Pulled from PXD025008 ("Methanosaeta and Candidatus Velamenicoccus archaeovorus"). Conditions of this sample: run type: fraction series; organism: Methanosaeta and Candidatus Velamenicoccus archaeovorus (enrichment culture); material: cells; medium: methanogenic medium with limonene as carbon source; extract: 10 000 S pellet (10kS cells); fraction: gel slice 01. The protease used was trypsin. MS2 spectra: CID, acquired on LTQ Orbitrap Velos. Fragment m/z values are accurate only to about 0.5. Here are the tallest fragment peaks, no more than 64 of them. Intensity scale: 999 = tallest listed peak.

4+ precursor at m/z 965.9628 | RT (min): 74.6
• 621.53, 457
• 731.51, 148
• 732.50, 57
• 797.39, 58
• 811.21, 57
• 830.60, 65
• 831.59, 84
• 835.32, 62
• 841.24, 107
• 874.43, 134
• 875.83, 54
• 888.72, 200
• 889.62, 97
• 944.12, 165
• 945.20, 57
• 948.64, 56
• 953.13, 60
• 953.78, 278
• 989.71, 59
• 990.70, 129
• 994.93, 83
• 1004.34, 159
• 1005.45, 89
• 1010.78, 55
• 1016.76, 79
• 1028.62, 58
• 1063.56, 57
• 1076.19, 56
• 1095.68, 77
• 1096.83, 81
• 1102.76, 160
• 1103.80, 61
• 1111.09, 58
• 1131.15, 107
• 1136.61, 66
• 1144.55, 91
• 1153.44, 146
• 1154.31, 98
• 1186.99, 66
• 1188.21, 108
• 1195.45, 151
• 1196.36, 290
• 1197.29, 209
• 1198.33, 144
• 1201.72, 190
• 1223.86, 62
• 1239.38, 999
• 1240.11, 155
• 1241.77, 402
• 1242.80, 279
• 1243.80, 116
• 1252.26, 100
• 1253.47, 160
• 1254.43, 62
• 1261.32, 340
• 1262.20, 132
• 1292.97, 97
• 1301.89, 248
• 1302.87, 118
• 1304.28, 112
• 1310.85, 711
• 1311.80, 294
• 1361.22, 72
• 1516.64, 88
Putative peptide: DGSTWTTIATGVSNENKYYDWMVPQDAVGDSVLIK
ID confidence: probable, 90%
Other contenders: none found
Modifications: none | Calculated monoisotopic mass: 3859.8251 Da | Mass error: -0.8 ppm | Intensity explained: 34% | Bond coverage: 8 of 34 | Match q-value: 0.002
Matched peaks: 621.53 -> y12 2+, 731.51 -> y7, 732.50 -> y7 isotope, 830.60 -> y8, 1016.76 -> y10, 1063.56 -> a11, 1102.76 -> b20 2+, 1144.55 -> y11, 1195.45 -> b21 2+ or y32-H2O 3+, 1241.77 -> y12, 1242.80 -> y12 isotope, 1252.26 -> b22-H2O 2+, 1261.32 -> b22 2+, 1292.97 -> y22 2+, 1310.85 -> b23 2+, 1516.64 -> b27 2+